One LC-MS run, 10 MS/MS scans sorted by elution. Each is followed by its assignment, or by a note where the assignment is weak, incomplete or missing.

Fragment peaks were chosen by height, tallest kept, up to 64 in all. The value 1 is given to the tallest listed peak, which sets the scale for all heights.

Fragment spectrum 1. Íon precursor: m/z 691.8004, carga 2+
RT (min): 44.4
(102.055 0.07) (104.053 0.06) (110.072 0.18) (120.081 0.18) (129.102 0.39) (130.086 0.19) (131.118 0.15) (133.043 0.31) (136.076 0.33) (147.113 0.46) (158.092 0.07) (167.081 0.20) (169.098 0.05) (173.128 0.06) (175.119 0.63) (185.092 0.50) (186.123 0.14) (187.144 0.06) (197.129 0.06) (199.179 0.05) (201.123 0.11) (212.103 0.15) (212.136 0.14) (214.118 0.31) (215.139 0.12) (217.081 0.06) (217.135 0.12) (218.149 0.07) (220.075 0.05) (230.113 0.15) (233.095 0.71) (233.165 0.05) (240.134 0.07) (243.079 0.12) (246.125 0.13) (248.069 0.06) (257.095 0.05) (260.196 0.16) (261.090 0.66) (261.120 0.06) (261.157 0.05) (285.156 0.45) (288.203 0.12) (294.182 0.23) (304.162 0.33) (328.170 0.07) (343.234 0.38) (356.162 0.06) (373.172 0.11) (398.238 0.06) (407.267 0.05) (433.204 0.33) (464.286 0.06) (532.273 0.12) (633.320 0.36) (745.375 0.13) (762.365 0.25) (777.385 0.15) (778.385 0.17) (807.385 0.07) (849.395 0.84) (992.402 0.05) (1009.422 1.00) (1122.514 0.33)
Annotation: none
Best match: unassigned

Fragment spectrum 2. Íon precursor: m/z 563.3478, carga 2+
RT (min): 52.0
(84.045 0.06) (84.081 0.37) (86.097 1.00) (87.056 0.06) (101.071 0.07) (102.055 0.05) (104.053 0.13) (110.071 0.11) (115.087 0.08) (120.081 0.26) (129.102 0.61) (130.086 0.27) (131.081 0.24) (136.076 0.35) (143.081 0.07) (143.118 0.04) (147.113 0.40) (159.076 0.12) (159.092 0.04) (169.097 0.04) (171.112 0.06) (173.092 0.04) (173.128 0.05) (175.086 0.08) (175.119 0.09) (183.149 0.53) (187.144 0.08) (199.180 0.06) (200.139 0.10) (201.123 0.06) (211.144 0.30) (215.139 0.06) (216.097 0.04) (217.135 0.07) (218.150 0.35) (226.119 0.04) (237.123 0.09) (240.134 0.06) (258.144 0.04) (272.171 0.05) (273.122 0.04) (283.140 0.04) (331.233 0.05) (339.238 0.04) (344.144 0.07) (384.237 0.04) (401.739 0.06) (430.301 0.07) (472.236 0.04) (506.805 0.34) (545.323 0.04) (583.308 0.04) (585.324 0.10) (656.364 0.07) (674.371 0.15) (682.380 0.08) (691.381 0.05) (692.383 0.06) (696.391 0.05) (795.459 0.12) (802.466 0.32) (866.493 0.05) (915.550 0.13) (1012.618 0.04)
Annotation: none
Best match: unidentified

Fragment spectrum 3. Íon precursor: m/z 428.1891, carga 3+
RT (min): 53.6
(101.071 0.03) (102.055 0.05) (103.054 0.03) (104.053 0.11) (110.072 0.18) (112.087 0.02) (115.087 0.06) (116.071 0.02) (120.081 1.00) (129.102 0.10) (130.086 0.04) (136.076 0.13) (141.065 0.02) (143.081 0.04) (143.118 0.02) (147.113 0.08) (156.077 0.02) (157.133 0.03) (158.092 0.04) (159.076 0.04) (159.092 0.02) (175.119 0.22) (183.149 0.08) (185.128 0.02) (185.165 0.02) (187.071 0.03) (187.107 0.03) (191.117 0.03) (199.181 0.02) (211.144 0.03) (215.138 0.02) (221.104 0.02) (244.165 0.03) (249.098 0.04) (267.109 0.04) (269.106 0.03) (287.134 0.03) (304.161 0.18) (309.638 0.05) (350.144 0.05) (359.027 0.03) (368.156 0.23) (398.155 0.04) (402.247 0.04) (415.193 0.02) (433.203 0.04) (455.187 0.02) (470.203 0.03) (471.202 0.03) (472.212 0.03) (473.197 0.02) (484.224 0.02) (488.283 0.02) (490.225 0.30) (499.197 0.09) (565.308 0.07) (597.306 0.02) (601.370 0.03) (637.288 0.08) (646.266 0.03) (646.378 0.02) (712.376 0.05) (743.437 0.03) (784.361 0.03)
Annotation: none
Best match: unknown

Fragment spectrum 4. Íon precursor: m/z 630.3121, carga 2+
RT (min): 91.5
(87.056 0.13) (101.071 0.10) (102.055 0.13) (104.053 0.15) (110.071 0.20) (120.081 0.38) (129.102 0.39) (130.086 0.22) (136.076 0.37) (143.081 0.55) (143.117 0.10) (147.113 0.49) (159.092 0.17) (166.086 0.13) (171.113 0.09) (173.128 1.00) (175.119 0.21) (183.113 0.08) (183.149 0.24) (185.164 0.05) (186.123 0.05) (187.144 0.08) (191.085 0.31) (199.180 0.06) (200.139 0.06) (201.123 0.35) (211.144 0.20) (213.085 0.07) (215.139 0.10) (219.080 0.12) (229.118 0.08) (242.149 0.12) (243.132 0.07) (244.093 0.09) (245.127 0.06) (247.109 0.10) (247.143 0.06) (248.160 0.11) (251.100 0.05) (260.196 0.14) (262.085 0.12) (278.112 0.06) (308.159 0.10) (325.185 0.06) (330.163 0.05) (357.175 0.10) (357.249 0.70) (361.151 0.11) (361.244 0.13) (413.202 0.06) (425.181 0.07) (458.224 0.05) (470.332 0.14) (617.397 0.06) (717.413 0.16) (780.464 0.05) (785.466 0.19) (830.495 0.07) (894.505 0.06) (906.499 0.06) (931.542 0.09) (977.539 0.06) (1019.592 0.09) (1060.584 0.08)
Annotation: 87.056 (immonium N); 104.053 (immonium M); 120.081 (immonium F); 129.102 (y(1)-H2O+); 130.086 (y(1)-NH3+); 136.076 (immonium Y); 147.113 (y(1)+); 191.085 (a(2)+); 219.080 (b(2)+); 260.196 (y(2)+); 357.249 (y(3)+); 425.181 (internal NYF); 470.332 (y(4)+); 617.397 (y(5)+); 780.464 (y(6)+); 894.505 (y(7)+); 977.539 (y(8)-CH4SO+)
Best match: SMM(+15.99)NYFLPLK, 98%
Chemical formula: C58H90N12O15S2
Error: +0.5 ppm
Bonds covered: 8 of 9
Termini: one end was not made by the enzyme
Order not shown by the fragments: S1-M2

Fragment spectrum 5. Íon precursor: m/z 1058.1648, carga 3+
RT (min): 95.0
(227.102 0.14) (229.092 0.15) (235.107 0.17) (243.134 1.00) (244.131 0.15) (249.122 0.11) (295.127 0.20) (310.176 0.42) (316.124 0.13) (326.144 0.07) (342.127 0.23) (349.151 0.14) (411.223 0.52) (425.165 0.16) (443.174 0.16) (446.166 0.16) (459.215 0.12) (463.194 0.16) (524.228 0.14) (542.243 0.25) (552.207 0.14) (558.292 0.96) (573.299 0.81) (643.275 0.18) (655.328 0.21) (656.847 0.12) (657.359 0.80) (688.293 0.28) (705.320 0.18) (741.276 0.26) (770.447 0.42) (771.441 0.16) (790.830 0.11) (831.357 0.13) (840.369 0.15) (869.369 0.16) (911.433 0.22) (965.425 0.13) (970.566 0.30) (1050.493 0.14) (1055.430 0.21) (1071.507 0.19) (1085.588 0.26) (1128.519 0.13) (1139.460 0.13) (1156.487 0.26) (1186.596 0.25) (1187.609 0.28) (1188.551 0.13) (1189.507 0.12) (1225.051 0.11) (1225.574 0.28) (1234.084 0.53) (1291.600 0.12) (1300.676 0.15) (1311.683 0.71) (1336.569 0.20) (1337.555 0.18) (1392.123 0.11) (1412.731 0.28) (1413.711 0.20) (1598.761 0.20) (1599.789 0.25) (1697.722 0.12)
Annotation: 227.102 (internal PE); 229.092 (internal NN); 235.107 (internal FS); 243.134 (b(2)+); 244.131 (internal DK); 249.122 (internal FT); 310.176 (y(2)+); 316.124 (internal SNN); 326.144 (internal NNP); 342.127 (internal PED); 349.151 (internal FSN); 411.223 (y(3)+); 443.174 (internal TPED); 463.194 (internal FSNN); 542.243 (internal PEDTV); 558.292 (y(4)+); 655.328 (internal PEDTVI); 657.359 (y(5)+); 688.293 (b(6)-NH3+); 705.320 (b(6)+); 770.447 (y(6)+); 970.566 (y(8)+); 1071.507 (y(20)++); 1085.588 (y(9)+); 1225.574 (y(23)-NH3++); 1234.084 (y(23)++); 1311.683 (y(11)+); 1412.731 (y(12)+)
Best match: LEFSNNPNNGGEGDKGETPEDTVIVFTYK as its M+1 isotope, 90%
Chemical formula: C138H207N35O51
Bonds covered: 12 of 28
Order not shown by the fragments: L1-E2, F3-N6, P7-N9, G10-E17, P19-E20, T22-V23, Y28-K29

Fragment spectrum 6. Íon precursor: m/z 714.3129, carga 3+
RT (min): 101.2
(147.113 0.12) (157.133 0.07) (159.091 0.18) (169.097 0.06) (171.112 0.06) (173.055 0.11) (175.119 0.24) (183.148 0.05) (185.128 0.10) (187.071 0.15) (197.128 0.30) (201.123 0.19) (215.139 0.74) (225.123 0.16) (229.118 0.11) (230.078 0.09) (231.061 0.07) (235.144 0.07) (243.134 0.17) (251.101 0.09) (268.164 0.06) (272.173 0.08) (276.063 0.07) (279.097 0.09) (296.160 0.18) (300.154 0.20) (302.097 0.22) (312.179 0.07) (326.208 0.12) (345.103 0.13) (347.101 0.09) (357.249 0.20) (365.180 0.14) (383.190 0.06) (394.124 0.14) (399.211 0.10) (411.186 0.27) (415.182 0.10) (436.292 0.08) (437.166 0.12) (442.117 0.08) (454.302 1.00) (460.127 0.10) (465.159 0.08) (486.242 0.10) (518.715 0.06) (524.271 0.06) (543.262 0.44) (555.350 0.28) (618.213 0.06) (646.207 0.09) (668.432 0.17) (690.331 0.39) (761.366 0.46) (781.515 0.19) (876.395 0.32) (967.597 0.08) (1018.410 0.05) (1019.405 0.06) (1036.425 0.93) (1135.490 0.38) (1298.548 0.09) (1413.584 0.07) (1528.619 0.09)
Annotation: 157.133 (internal LA-CO); 175.119 (y(1)+); 185.128 (internal LA); 187.071 (internal AD); 201.123 (internal DL-CO); 215.139 (a(2)+); 225.123 (b(2)-H2O+); 229.118 (internal DL); 231.061 (internal DD); 243.134 (b(2)+); 251.101 (internal DY-CO); 276.063 (internal C(+57.02)D); 279.097 (internal DY); 296.160 (b(3)-H2O+); 300.154 (internal LAD); 302.097 (internal ADD); 347.101 (internal C(+57.02)DA); 394.124 (internal DDY); 399.211 (y(3)+); 411.186 (b(4)-H2O+); 415.182 (internal DLAD); 465.159 (internal ADDY); 486.242 (y(4)+); 518.715 (y(9)++); 524.271 (b(5)-H2O+); 543.262 (y(5)+); 690.331 (y(6)+); 761.366 (y(7)+); 876.395 (y(8)+); 1018.410 (y(9)-H2O+); 1019.405 (y(9)-NH3+); 1036.425 (y(9)+); 1135.490 (y(10)+); 1298.548 (y(11)+); 1413.584 (y(12)+); 1528.619 (y(13)+)
Best match: ELADLADDYVC(+57.02)DAFGSAH(+15.99)R, 60%

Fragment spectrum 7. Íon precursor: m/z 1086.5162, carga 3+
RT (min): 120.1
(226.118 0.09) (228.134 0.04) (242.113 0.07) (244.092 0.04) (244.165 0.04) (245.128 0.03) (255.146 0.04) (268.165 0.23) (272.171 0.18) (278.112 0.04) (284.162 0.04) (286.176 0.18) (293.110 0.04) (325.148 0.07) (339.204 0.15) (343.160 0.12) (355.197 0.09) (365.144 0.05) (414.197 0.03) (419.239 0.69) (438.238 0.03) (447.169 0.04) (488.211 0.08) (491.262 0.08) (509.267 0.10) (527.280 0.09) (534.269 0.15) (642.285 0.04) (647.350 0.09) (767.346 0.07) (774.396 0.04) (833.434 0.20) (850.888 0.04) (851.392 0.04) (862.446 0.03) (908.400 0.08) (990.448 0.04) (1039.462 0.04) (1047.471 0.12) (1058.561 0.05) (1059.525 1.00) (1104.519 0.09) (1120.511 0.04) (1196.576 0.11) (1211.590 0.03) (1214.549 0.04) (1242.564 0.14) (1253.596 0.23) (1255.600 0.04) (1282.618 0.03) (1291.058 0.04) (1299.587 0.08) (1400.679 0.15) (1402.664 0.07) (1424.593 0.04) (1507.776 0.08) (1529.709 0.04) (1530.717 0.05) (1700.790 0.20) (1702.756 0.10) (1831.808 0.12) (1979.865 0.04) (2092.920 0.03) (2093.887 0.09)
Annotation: 228.134 (internal IN); 244.092 (internal NE); 245.128 (internal FP); 255.146 (y(2)-NH3+); 268.165 (b(3)-H2O+); 272.171 (y(2)+); 278.112 (internal GGY); 286.176 (b(3)+); 339.204 (b(4)-H2O+); 419.239 (y(3)+); 527.280 (b(6)-H2O+); 534.269 (y(4)+); 647.350 (y(5)+); 833.434 (y(6)+); 850.888 (y(14)++); 851.392 (y(14)++ iso1); 1047.471 (y(17)++); 1059.525 (y(8)+); 1196.576 (y(9)+); 1242.564 (y(21)++); 1253.596 (y(10)+); 1291.058 (y(22)-NH3++); 1299.587 (y(22)++); 1400.679 (y(11)+); 1529.709 (y(12)+); 1530.717 (y(12)+ iso1); 1700.790 (y(14)+); 1831.808 (y(15)+); 2093.887 (y(17)+)
Best match: LATASTINGGYLN(+0.98)FMGNEFGHPEWIDFPR as its M+2 isotope, 70%; or LATASTINGGYLNFMGN(+0.98)EFGHPEWIDFPR as its M+2 isotope, 10%; or LATASTIN(+0.98)GGYLNFMGNEFGHPEWIDFPR as its M+2 isotope, 5%

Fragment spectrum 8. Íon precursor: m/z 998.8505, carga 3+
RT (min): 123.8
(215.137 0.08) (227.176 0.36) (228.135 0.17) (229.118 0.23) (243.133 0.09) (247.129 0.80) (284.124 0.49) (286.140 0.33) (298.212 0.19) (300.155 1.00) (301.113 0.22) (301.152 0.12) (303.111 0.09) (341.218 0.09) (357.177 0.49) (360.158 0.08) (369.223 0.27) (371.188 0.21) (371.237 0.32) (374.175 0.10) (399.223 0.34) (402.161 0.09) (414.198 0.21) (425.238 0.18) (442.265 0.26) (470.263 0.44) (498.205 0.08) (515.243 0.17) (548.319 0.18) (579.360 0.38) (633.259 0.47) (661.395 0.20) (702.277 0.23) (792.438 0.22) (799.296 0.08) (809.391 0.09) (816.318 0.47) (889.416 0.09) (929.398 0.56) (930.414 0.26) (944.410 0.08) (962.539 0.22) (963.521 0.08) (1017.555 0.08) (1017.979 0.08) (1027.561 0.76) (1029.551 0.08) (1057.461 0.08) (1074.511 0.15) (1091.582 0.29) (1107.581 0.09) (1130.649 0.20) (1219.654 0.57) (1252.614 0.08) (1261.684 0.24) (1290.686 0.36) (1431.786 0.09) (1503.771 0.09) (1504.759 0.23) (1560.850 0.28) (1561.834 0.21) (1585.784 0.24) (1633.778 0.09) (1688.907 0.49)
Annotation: 229.118 (y(2)-H2O+); 247.129 (y(2)+); 284.124 (internal PAD); 286.140 (internal ADV); 300.155 (b(3)+); 301.113 (internal GEN); 341.218 (internal NLI); 357.177 (internal ENL); 399.223 (b(4)+); 402.161 (internal TGEN); 414.198 (internal GENL); 442.265 (a(5)+); 470.263 (b(5)+); 548.319 (internal PSILH); 1017.555 (b(10)+); 1130.649 (b(11)+); 1261.684 (b(12)+); 1431.786 (b(14)+); 1560.850 (b(15)+); 1688.907 (b(16)+)
Best match: LADVAPSILHIMGLEQPADM(+15.99)TGENLIID as its M+2 isotope, 75%; or LADVAPSILHIMGLEQP(+15.99)ADMTGENLIID as its M+2 isotope, 5%; or LADVAPSILHIMGLEQPADM(+15.99)TGEN(+0.98)LIID as its M+1 isotope, 5%

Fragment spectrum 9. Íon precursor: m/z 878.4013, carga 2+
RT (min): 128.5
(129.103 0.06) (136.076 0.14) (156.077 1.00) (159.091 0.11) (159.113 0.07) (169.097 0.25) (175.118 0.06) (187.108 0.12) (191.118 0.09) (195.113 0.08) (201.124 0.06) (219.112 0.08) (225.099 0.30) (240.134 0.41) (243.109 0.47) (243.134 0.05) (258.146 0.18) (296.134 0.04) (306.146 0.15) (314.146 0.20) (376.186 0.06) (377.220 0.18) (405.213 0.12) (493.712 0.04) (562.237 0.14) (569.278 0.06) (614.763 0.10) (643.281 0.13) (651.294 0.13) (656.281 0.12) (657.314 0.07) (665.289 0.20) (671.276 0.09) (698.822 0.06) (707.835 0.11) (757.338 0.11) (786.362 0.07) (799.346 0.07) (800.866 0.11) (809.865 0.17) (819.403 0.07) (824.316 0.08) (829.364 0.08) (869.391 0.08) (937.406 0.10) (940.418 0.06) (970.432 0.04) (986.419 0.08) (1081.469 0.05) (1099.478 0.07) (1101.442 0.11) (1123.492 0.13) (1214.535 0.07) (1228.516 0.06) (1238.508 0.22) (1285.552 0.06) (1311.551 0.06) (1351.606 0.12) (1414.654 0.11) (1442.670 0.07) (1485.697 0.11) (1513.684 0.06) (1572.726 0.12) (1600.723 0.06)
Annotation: 156.077 (y(1)+); 159.091 (immonium W); 159.113 (a(2)+); 169.097 (b(2)-H2O+); 187.108 (b(2)+); 191.118 (internal AF-CO); 219.112 (internal AF); 225.099 (y(2)-H2O+); 240.134 (b(3)-H2O+); 243.109 (y(2)+); 258.146 (b(3)+); 296.134 (y(3)-H2O+); 306.146 (internal SAF); 314.146 (y(3)+); 376.186 (internal FID); 377.220 (a(4)+); 405.213 (b(4)+); 562.237 (y(9)++); 657.314 (y(6)+); 819.403 (b(7)+); 824.316 (y(7)+); 869.391 (prec-H2O++); 937.406 (y(8)+); 1081.469 (b(9)-H2O+); 1099.478 (b(9)+); 1123.492 (y(9)+); 1228.516 (b(10)+); 1238.508 (y(10)+); 1311.551 (b(11)-H2O+); 1351.606 (y(11)+); 1414.654 (a(12)+); 1442.670 (b(12)+); 1485.697 (a(13)+); 1513.684 (b(13)+); 1572.726 (a(14)+); 1600.723 (b(14)+)
Best match: VSAFIDWIEETIASH + a calcium ion in place of two protons (+37.947 Da) (site open), 90%

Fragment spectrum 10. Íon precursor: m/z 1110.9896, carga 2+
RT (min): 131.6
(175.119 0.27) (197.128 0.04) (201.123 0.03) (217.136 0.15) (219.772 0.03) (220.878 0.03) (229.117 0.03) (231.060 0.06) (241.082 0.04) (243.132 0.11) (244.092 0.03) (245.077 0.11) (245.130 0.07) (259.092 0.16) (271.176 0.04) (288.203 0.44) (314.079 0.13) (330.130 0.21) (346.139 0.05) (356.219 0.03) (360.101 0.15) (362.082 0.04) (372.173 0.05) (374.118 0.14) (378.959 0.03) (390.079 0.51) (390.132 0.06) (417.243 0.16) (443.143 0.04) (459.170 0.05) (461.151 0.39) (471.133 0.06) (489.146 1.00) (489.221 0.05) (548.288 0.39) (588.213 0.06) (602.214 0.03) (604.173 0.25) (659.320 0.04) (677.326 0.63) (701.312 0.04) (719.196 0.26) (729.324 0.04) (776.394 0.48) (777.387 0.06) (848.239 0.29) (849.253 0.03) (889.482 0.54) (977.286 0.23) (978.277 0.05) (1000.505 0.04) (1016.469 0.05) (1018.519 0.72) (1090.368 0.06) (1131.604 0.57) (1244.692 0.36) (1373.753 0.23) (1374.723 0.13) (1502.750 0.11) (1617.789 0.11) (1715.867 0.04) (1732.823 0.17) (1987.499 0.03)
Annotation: 175.119 (y(1)+); 201.123 (internal VE-CO); 229.117 (internal VE); 231.060 (internal DD); 241.082 (internal EE-H2O); 243.132 (internal EL); 245.077 (internal DE); 259.092 (internal EE); 271.176 (y(2)-NH3+); 288.203 (y(2)+); 330.130 (internal VDD); 346.139 (internal DMV); 356.219 (internal ELL); 360.101 (internal DDE); 362.082 (a(3)+); 372.173 (internal EEL); 374.118 (internal DEE); 390.079 (b(3)+); 390.132 (internal EME); 417.243 (y(3)+); 459.170 (internal VDDE); 461.151 (a(4)+); 471.133 (b(4)-H2O+); 489.146 (b(4)+); 548.288 (y(4)+); 604.173 (b(5)+); 659.320 (y(5)-H2O+); 677.326 (y(5)+); 719.196 (b(6)+); 776.394 (y(6)+); 848.239 (b(7)+); 889.482 (y(7)+); 977.286 (b(8)+); 1000.505 (y(8)-H2O+); 1018.519 (y(8)+); 1090.368 (b(9)+); 1131.604 (y(9)+); 1244.692 (y(10)+); 1373.753 (y(11)+); 1502.750 (y(12)+); 1617.789 (y(13)+); 1732.823 (y(14)+)
Best match: C(+39.99)DMVDDEELLELVEMEIR, 70%

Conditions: Recorded for this sample: organism: human gut metagenome; material: feces. Protease: trypsin. Instrument for these spectra: Q Exactive HF.